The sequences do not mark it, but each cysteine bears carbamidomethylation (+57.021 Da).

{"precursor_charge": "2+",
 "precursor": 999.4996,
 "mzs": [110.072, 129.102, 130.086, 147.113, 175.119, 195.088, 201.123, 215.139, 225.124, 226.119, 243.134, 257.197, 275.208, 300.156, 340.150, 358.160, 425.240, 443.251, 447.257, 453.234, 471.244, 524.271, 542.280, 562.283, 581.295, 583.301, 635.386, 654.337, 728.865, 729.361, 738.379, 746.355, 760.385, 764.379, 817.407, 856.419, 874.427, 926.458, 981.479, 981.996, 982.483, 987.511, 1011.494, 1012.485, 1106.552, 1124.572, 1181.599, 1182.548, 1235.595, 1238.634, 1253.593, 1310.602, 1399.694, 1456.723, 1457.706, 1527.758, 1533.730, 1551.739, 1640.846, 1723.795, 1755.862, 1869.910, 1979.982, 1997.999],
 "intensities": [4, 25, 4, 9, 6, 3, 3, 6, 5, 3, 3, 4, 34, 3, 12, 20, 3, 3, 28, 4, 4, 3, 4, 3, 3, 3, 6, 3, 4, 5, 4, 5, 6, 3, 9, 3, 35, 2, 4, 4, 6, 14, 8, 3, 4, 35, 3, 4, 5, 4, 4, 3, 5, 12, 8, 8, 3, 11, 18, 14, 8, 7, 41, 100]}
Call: ELDLAGFQHLGGPTDGDKK
Reliability: 99%
Chemical formula: C87H136N24O30
Bond coverage: 14 of 18
Taxon: Brachypodium distachyon
Measured neutral mass: 1996.985 Da
Peaks accounted for: 110.072 is immonium H | 129.102 is y1-H2O | 130.086 is y1-NH3 | 147.113 is y1 | 215.139 is a2 | 225.124 is b2-H2O | 243.134 is b2 | 257.197 is y2-H2O | 275.208 is y2 | 300.156 is internal DLA | 340.150 is b3-H2O | 358.160 is b3 | 443.251 is a4 | 447.257 is y4 | 453.234 is b4-H2O | 471.244 is b4 | 524.271 is b5-H2O | 542.280 is b5 | 562.283 is y5 | 581.295 is b6-H2O | 728.865 is y14^2+ | 729.361 is y14^2+ 13C | 760.385 is y7 | 764.379 is y15^2+ | 817.407 is y8 | 856.419 is b8-H2O | 874.427 is b8 | 926.458 is b18^2+ | 987.511 is y10 | 1011.494 is b9 | 1106.552 is b10-H2O | 1124.572 is b10 | 1181.599 is b11 | 1235.595 is y12-NH3 | 1238.634 is b12 | 1399.694 is y13 | 1456.723 is y14 | 1527.758 is y15 | 1533.730 is b15-H2O | 1551.739 is b15 | 1640.846 is y16 | 1723.795 is b17 | 1755.862 is y17 | 1997.999 is p

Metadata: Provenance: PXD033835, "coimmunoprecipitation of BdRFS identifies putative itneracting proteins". Taxon: Brachypodium distachyon. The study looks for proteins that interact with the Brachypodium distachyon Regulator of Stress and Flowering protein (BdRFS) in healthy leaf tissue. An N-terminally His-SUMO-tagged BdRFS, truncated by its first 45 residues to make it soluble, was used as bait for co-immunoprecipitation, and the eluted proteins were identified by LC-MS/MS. Sample conditions: material: leaf; health: healthy; extract: co-immunoprecipitation eluate, in-gel trypsin digest. Digestion enzyme: trypsin. Spectra were acquired on Q Exactive HF. Fragment m/z values are singly charged equivalents where a charge could be assigned, and as recorded otherwise.